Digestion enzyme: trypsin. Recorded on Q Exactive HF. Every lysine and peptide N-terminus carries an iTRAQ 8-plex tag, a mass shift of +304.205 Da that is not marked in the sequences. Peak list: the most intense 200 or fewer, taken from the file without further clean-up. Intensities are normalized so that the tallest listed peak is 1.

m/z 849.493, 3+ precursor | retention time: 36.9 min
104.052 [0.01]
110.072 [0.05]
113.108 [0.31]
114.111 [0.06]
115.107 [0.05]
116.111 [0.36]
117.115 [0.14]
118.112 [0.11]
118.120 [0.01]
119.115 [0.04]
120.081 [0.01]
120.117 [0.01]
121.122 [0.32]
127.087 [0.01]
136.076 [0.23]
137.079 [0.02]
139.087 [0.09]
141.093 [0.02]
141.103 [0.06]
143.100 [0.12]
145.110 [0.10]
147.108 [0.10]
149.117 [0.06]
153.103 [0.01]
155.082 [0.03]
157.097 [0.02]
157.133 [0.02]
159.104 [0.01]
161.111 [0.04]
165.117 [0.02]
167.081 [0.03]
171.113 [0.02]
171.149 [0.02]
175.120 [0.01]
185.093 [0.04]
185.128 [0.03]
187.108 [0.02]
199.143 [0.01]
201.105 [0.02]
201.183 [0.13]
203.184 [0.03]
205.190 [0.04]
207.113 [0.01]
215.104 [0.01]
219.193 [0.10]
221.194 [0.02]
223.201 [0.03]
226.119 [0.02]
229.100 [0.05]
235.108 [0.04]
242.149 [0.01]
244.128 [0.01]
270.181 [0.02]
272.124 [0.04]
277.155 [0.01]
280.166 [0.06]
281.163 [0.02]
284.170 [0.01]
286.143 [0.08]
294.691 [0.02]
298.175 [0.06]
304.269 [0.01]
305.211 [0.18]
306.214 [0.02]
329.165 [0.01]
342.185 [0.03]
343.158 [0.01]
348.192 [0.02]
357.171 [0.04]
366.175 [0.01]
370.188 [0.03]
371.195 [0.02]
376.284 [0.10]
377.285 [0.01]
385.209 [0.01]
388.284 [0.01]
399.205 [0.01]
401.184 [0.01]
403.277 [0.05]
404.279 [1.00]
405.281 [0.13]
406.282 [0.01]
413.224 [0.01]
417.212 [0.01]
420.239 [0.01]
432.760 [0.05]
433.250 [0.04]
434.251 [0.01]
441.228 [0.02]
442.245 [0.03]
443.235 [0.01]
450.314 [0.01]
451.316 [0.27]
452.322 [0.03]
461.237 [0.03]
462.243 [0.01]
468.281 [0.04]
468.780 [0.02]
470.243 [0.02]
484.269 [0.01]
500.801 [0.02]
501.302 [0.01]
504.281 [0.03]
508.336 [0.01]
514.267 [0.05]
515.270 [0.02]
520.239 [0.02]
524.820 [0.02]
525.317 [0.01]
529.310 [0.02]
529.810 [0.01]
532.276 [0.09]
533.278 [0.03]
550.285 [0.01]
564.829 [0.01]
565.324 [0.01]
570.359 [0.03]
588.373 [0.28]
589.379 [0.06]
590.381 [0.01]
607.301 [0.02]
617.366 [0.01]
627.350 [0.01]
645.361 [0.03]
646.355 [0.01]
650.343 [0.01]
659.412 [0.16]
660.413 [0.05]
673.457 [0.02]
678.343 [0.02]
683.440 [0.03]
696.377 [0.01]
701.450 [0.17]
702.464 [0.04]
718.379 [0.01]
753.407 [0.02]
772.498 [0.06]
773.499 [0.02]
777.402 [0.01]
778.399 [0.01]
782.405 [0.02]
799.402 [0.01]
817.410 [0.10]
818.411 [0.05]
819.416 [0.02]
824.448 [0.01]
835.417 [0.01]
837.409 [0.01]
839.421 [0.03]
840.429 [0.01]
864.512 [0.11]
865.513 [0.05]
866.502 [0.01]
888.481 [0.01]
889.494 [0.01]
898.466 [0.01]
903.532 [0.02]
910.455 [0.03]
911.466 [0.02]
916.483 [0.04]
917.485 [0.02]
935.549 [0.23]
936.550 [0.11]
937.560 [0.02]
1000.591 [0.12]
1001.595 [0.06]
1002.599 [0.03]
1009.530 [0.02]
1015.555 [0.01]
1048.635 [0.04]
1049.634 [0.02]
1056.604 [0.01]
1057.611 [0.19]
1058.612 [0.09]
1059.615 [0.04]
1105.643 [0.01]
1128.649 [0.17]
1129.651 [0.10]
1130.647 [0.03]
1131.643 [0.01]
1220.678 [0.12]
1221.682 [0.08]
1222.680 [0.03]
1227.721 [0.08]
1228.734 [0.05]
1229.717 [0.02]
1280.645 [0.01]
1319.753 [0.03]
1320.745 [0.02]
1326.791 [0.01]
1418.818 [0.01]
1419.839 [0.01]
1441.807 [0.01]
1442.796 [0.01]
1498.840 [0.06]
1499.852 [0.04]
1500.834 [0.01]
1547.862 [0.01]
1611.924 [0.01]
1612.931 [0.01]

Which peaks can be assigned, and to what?
y1 451.316, y2^2 294.691, y3 659.412, y4 772.498, y5 903.532, y6 1000.591, y6^2 500.801, y7 1057.611, y7^2 529.310, y8 1128.649, y8^2 564.829, y9 1227.721, y10 1326.791, y11 1441.807, y12 1498.840, y13 1611.924, b1 404.279, b3 588.373, b4 701.450, b5 864.512, b6 935.549, b7 1048.635, b8 1105.643, b9 1220.678, b10 1319.753, b11 1418.818, b3-18 570.359, b4-18 683.440, a1 376.284, a4 673.457, GP-28 internal 127.087, GP internal 155.082, PS-28 internal 157.097, AI-28 internal 157.133, PS-18 internal 167.081, IG internal 171.113, VV-28 internal 171.149, PS internal 185.093, AI internal 185.128, DV-28 internal 187.108, VV internal 199.143, PM-28 internal 201.105, YA-28 internal 207.113, DV internal 215.104, AGP internal 226.119, PM internal 229.100, YA internal 235.108, AIG internal 242.149, VVA internal 270.181, GDV internal 272.124, IY internal 277.155, PSI-18 internal 280.166, PSI internal 298.175, PML internal 342.185, IYA internal 348.192, GDVV internal 371.195, IGDV internal 385.209, GPML internal 399.205, PMLA internal 413.224, PSIY internal 461.237, PSIYA internal 532.276, PSIYAI internal 645.361, Imm-M 104.052, Imm-H 110.072, Imm-Y 136.076, cleaved tag 305.211, reporter 113.108, reporter 114.111, reporter 115.107, reporter 116.111, reporter 117.115, reporter 118.112, reporter 118.120, reporter 119.115, reporter 120.117, reporter 121.122, Imm-Y M+1 137.079, cleaved tag M+1 306.214, a1 M+1 377.285, b1 M+1 405.281, b1 M+2 406.282, y1 M+1 452.322, PSIY internal M+1 462.243, y6^2 M+1 501.302, y7^2 M+1 529.810, PSIYA internal M+1 533.278, b3 M+1 589.379, b3 M+2 590.381, y3 M+1 660.413, y4 M+1 773.499, b5 M+1 865.513, b6 M+1 936.550, b6 M+2 937.560, y6 M+1 1001.595, y6 M+2 1002.599, b7 M+1 1049.634, y7 M+1 1058.612, y7 M+2 1059.615, y8 M+1 1129.651, y8 M+2 1130.647, y8 M+3 1131.643, b9 M+1 1221.682, b9 M+2 1222.680, y9 M+1 1228.734, b10 M+1 1320.745, y12 M+1 1499.852, y13 M+1 1612.931

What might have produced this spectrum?
VPSIYAIGDVVAGPMLAHK [very strong]

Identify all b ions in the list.
b1, b3, b4, b5, b6, b7, b8, b9, b10 and b11.

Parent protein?
Dihydrolipoyl dehydrogenase (A0A3Q1EKF1), residues 346 to 364 (shared; other genes: 1).

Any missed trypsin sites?
It has none.

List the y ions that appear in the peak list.
y1, y2, y3, y4, y5, y6, y7, y8, y9, y10, y11, y12 and y13.